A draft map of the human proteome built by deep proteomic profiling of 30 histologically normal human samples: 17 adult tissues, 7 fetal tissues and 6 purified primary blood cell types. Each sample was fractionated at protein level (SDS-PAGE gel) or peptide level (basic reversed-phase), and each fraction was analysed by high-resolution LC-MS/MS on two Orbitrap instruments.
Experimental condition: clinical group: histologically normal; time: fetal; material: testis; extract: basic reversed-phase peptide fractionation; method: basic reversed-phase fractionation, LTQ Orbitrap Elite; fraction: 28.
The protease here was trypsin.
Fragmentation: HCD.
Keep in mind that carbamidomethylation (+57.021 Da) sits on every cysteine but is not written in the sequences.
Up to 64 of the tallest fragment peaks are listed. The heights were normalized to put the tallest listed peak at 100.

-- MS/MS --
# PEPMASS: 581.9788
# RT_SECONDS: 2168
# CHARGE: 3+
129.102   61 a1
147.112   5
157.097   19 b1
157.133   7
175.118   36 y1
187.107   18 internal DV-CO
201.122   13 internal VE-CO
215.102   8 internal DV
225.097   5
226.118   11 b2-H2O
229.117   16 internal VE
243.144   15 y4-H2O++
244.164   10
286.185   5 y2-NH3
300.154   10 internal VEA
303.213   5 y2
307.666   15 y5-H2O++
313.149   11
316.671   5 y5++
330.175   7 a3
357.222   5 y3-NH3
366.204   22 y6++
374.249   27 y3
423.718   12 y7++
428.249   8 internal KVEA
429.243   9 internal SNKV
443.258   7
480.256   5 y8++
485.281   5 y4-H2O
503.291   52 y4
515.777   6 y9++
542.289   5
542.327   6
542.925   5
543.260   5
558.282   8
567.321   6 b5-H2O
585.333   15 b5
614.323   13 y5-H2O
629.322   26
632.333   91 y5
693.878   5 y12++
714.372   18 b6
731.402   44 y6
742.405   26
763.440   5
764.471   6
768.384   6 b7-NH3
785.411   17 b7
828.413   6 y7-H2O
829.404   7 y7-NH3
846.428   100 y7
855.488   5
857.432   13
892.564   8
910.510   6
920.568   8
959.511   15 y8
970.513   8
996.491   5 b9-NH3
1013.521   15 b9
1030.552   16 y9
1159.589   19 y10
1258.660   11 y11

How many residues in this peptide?
15 residues long.

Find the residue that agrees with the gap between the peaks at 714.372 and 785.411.
Between the peaks lies a gap of 71.039, matching alanine (A), for which the residue mass is 71.037.

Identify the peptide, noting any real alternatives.
(+43.01)-LSNKVEAIDVEEAKR (0.99)